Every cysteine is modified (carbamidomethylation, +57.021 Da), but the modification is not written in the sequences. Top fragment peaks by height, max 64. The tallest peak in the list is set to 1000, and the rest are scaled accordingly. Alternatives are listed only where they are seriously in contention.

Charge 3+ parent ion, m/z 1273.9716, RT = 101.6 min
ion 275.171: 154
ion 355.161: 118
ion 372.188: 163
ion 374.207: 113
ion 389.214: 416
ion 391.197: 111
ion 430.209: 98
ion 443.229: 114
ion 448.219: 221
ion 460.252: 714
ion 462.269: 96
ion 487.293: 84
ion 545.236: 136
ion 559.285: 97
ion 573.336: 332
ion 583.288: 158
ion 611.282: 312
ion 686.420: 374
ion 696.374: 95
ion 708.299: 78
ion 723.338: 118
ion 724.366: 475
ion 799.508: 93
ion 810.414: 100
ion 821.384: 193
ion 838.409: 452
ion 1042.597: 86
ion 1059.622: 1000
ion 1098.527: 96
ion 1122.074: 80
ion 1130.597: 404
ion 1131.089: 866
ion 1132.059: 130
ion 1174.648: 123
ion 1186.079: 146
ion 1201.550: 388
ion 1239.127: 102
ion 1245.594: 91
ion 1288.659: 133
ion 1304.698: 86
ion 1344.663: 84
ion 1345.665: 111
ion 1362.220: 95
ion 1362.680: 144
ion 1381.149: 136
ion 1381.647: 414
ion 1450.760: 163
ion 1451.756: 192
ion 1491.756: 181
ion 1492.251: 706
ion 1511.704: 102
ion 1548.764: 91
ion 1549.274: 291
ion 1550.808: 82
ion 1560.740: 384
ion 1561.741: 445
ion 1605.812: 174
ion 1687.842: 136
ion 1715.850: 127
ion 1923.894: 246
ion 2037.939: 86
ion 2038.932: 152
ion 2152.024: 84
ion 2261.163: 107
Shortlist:
#1 FDKGYINPYFVTDPERQEAVFEDPYILIANQK	possible, 50%
#2 FDKGYLNPYFVTDPERQEAVFEDPYILIANQK	possible, 50%
Ion assignments, taking the likeliest candidate: 275.17 = y2; 372.19 = y3-NH3; 374.21 = int PYI; 389.21 = y3; 391.20 = b3; 430.21 = b4-H2O; 443.23 = y4-NH3; 448.22 = b4; 460.25 = y4; 462.27 = int KGYI; 487.29 = int PYIL; 573.34 = y5; 583.29 = a5; 611.28 = b5; 686.42 = y6; 696.37 = a6; 723.34 = int PYFVTD; 724.37 = b6; 799.51 = y7; 810.41 = a7; 821.38 = b7-NH3; 838.41 = b7; 1042.60 = y9-NH3; 1059.62 = y9; 1098.53 = b9; 1122.07 = y19-NH3^2; 1174.65 = y10; 1245.59 = b10; 1344.66 = b11; 1345.67 = b11 isotope; 1381.15 = b23^2; 1381.65 = b23^2 isotope; 1450.76 = y12; 1451.76 = y12 isotope; 1491.76 = y25^2; 1548.76 = y26^2; 1549.27 = y26^2 isotope; 1560.74 = b13; 1561.74 = b13 isotope

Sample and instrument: The specimen is from Microbacterium sp. Conditions of this sample: strain: HG3. The digest was prepared with trypsin. Measurements were performed with Q Exactive HF as the instrument.